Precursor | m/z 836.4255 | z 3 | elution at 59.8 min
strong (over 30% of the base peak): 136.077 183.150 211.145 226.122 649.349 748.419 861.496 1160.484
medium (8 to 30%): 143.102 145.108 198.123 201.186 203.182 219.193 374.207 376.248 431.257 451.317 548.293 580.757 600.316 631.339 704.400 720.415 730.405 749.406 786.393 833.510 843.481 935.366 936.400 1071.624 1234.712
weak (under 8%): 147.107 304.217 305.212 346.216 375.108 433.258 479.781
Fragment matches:
451.317  y1
600.316  y2
786.393  y4
935.366  y5
1160.484  y7
580.757  y7 2+
376.248  b1
548.293  b3
649.349  b4
748.419  b5
861.496  b6
1071.624  b8
1234.712  b9
631.339  b4-H2O
730.405  b5-H2O
843.481  b6-H2O
720.415  a5
183.150  int IP-CO
211.145  int IP
374.207  int PLY
136.077  imm Y
305.212  intact tag
Best hit: (+304.21)-AGDTVIPLYIPQC(+45.99)GEC(+45.99)K(+304.21) - almost certain, 99%
Theoretical neutral mass: 2506.2554 Da
Error: -0.3 ppm
Explained intensity: 75%
Cleavages seen: 12 of 16
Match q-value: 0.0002
Source protein: Alcohol dehydrogenase class-3 (ADH5, P11766)
Protein positions: 85-101
Organism: Homo sapiens
Measured neutral mass: 2506.255 Da
Stretches of unproven order: G2-D3, P7-L8, P11-Q12, G14-E15

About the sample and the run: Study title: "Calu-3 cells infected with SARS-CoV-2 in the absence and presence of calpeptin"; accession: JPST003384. The sample was prepared from Homo sapiens. Recorded for this sample: strain: Calu-3; material: cells. The proteins were cleaved with trypsin. Instrument used: TripleTOF 5600.